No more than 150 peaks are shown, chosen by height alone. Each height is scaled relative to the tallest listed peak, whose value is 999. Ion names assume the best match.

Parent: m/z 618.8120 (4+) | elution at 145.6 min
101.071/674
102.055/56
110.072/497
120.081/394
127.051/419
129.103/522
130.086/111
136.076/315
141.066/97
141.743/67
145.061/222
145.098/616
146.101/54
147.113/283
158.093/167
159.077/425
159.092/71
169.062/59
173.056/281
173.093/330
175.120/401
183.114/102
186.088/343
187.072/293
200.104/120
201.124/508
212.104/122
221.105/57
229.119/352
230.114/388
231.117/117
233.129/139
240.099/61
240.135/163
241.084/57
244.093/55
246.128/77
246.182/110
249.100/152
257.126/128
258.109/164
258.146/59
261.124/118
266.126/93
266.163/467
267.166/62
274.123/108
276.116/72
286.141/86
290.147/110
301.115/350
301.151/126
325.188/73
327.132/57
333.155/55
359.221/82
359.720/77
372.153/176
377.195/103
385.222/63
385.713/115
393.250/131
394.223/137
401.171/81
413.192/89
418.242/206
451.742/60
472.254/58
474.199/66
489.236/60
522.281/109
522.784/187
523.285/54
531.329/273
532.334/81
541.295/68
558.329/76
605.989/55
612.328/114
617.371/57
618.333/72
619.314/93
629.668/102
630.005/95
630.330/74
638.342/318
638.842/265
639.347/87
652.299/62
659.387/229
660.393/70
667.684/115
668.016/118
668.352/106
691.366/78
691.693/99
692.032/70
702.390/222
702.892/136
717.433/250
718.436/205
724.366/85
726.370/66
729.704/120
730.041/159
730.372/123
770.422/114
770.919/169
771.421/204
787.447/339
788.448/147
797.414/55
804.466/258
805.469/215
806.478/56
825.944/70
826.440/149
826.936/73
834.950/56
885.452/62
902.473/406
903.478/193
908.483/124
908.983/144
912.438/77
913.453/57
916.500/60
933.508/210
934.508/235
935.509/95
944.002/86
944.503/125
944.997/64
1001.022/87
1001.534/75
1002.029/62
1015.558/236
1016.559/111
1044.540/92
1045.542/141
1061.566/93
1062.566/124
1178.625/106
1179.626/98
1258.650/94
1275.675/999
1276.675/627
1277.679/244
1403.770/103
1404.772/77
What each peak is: 101.071 immonium Q, 110.072 immonium H, 120.081 immonium F, 136.076 immonium Y, 145.061 a2, 158.093 y1-NH3, 159.077 int(DA-CO), 173.056 b2, 175.120 y1, 186.088 int(AN), 187.072 int(DA), 201.124 int(DI-CO), 229.119 int(DI), 233.129 int(PY-CO), 244.093 int(DQ), 257.126 int(QQ), 258.146 a3, 261.124 int(PY), 266.126 int(QH), 266.163 int(HK), 267.166 int(HK) 13C, 286.141 b3, 290.147 y2, 301.115 int(DAN), 333.155 int(NAF), 372.153 int(DQQ), 385.222 y6-H2O^2+, 385.713 y6-NH3^2+, 394.223 y6^2+, 401.171 b4, 413.192 int(FQH), 418.242 y3, 451.742 y7^2+, 489.236 int(PYLD), 531.329 y4, 532.334 y4 13C, 605.989 y14^3+, 629.668 y15^3+, 630.005 y15^3+ 13C, 638.342 y10^2+, 638.842 y10^2+ 13C, 639.347 y10^2+ 13C2, 659.387 y5, 660.393 y5 13C, 667.684 y16^3+, 668.016 y16^3+ 13C, 668.352 y16^3+ 13C2, 691.366 y17^3+, 702.390 y11^2+, 702.892 y11^2+ 13C, 729.704 y18^3+, 730.041 y18^3+ 13C, 730.372 y18^3+ 13C2, 770.422 y6-NH3, 770.919 y12^2+, 771.421 y12^2+ 13C, 787.447 y6, 788.448 y6 13C, 825.944 y13-H2O^2+, 826.440 y13-NH3^2+, 826.936 y13-NH3^2+ 13C, 834.950 y13^2+, 885.452 y7-NH3, 902.473 y7, 903.478 y7 13C, 908.483 y14^2+, 908.983 y14^2+ 13C, 944.002 y15^2+, 944.503 y15^2+ 13C, 944.997 y15^2+ 13C2, 1001.022 y16^2+, 1015.558 y8, 1016.559 y8 13C, 1178.625 y9, 1179.626 y9 13C, 1258.650 y10-NH3, 1275.675 y10, 1276.675 y10 13C, 1277.679 y10 13C2, 1403.770 y11, 1404.772 y11 13C
Best match: GDIDANAFQHKPYLDQQLKDR [high, 99%]
Chemical formula: C108H166N32O35
Calculated monoisotopic mass: 2471.2193 Da
Explained intensity: 64%
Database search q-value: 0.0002
Neutral mass: 2471.219 Da

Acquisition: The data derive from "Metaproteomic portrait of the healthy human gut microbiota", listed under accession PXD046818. Experimental condition: organism: human gut metagenome; material: feces; clinical group: healthy. The sample was digested using trypsin. Precursors were fragmented using HCD; instrument: orbitrap.